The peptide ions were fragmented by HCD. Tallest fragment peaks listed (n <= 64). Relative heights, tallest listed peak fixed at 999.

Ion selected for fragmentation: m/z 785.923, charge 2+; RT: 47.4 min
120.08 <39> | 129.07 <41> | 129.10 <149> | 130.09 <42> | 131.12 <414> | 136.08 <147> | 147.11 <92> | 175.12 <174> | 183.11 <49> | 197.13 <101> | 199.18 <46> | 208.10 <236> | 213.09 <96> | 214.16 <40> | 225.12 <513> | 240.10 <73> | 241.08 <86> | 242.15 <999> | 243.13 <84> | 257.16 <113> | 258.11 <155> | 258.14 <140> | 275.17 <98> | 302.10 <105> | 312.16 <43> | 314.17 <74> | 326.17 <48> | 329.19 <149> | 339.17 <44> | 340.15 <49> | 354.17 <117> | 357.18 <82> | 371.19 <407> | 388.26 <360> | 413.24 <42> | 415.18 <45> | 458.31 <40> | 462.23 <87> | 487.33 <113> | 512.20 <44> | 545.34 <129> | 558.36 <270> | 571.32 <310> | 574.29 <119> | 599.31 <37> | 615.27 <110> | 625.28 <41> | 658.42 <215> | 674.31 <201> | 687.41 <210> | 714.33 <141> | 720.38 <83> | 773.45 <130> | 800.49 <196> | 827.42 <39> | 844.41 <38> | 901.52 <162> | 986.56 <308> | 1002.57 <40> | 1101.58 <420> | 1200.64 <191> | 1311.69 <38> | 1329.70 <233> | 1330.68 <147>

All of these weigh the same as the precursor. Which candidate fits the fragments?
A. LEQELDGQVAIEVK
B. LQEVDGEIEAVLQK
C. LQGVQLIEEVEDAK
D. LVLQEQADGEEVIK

Candidate B.

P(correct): 99%
Assignments:
129.10 → y1-18
130.09 → y1-17
147.11 → y1
214.16 → a2
225.12 → b2-17
240.10 → internal QE-18
242.15 → b2
243.13 → internal EI
257.16 → y2-18
258.11 → internal QE
258.14 → y2-17
275.17 → y2
302.10 → internal DGE
314.17 → internal IEA
339.17 → internal QEV-18
354.17 → b3-17
357.18 → internal QEV
371.19 → b3
388.26 → y3
413.24 → internal IEAV
415.18 → internal DGEI
487.33 → y4
558.36 → y5
625.28 → b6-17
687.41 → y6
720.38 → y13-18^2+
800.49 → y7
986.56 → y9
1101.58 → y10
1200.64 → y11
1311.69 → y12-18
1329.70 → y12